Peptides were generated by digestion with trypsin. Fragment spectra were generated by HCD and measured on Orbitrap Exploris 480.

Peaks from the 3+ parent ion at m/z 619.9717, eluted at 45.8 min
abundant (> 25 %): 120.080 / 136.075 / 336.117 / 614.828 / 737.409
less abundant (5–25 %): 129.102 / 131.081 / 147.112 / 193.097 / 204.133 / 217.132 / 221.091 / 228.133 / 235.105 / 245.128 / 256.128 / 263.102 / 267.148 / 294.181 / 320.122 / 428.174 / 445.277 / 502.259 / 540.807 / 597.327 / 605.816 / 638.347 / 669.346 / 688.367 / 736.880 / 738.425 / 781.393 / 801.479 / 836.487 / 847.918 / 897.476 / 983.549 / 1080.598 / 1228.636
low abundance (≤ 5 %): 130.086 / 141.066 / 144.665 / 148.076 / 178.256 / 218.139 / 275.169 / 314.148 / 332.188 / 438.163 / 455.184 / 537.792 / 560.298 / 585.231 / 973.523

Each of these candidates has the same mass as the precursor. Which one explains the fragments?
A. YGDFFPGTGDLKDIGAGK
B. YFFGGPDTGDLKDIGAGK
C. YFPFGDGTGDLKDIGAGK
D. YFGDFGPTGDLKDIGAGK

Choose A, YGDFFPGTGDLKDIGAGK. The counts of b and y ions that match are 15 for A, 10 for B, 10 for C and 13 for D.

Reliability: firm, 99%
Peak annotations: imm. Y 136.075; y13++ 614.828; imm. F 120.080; b3+ 336.117; y14++ 688.367; y13+ 1228.636; internal-GDF 320.122; b2+ 221.091; internal-FP 245.128; y1-H2O+ 129.102; y5+ 445.277; y1+ 147.112; y13-H2O++ 605.816; internal-PGT 256.128; internal-DF-CO 235.105; a2+ 193.097; y17++ 847.918; y2+ 204.133; internal-PGTGD 428.174; y8+ 801.479; internal-FP-CO 217.132; internal-DF 263.102; y4+ 332.188; y6+ 560.298; y10+ 973.523; y11++ 537.792; y1-NH3+ 130.086; y3+ 275.169